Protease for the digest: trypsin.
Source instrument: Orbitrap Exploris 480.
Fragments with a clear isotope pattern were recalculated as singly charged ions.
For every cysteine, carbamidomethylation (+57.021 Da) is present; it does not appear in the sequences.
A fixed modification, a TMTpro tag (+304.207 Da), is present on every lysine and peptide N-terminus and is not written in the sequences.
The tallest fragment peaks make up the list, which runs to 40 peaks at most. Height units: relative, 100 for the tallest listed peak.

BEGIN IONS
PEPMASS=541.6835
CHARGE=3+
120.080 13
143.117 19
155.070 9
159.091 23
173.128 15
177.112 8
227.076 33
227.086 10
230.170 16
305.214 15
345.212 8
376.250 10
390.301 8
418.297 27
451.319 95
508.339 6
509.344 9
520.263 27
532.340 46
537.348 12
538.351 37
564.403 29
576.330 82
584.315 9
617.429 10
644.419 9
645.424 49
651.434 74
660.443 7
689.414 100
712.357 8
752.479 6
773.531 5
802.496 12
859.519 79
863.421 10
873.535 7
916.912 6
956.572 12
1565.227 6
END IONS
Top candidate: AAELLGISLK, 99%
PTMs: only the fixed ones
Monoisotopic mass: 1622.0264 Da
Mass error: +1.4 ppm
Cleavages seen: 8 of 9
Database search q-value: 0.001
Order taken from the database: A2-E3
Identified fragments: 305.214 = whole tag | 376.250 = b1 | 451.319 = y1 | 564.403 = y2 | 576.330 = b3 | 651.434 = y3 | 689.414 = b4 | 802.496 = b5 | 859.519 = b6